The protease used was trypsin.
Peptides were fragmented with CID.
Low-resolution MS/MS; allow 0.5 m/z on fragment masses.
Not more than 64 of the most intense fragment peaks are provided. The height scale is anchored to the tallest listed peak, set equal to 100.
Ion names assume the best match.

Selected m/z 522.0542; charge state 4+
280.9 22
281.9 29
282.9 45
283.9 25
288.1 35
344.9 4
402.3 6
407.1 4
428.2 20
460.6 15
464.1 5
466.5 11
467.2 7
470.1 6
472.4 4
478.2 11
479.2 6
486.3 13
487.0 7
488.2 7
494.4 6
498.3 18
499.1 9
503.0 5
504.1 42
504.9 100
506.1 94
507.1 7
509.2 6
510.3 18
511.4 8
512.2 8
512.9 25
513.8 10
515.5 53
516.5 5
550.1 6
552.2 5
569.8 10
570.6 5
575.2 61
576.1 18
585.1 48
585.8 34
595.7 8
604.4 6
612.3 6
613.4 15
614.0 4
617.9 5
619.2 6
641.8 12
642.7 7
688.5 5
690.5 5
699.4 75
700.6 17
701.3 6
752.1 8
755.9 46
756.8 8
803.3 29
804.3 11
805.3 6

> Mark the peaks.
478.2 (y4) | 575.2 (y5 +P) | 688.5 (y6 +L) | 803.3 (y7 +D) | 515.5 (y9++ +II) | 752.1 (y13++) | 585.1 (b10++) | 641.8 (b11++ +I) | 699.4 (b12++ +D) | 755.9 (b13++ +L) | 576.1 (y5 M+1) | 804.3 (y7 M+1)

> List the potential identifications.
RELALTEKDIIDLPALFK
Estimated confidence: 99%